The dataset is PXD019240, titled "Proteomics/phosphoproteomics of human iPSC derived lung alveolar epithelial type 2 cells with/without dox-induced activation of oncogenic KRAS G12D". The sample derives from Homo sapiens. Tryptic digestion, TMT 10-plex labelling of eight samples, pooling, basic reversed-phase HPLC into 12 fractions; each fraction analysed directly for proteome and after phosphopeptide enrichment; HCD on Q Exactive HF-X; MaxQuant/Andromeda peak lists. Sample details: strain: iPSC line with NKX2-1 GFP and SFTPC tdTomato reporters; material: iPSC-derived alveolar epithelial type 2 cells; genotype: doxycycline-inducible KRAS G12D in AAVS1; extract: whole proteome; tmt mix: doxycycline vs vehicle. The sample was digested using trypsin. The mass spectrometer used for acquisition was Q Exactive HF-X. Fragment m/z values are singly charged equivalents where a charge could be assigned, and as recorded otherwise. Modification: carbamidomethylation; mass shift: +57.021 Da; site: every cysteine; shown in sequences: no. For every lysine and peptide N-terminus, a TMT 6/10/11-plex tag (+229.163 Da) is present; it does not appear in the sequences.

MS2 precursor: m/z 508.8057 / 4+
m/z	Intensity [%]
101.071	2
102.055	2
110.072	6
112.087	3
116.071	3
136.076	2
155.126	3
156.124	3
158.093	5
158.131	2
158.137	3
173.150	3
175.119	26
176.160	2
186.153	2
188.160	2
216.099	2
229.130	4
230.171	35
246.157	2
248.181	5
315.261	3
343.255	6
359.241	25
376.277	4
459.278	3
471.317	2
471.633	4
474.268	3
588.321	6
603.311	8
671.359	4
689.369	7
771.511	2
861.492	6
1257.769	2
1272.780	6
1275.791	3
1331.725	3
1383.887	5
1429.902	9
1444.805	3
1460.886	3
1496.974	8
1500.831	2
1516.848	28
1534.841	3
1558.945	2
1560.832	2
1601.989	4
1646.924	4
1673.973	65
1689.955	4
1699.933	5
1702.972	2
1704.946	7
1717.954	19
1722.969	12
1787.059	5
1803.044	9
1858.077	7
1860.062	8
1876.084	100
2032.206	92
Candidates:
1. IQEKKDEDIAR 0.99
Elemental formula: C80[13C]12H157N20[15N]3O27 | Calculated mass: 2031.1933 Da | Error: +0.2 ppm | Explained intensity: 49% | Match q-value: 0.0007 | Protein match: Coiled-coil domain-containing protein 50 (CCDC50, Q8IVM0)
Fragment ions:
175.119 y1
246.157 y2
359.241 y3
474.268 y4
603.311 y5
1689.955 y10
343.255 b1
471.317 b2
1429.902 b6
1558.945 b7
1673.973 b8
1787.059 b9
158.093 y1-NH3
229.130 y2-NH3
315.261 a1
2032.206 precursor
101.071 imm Q
102.055 imm E
112.087 imm R-NH3
230.171 cleaved tag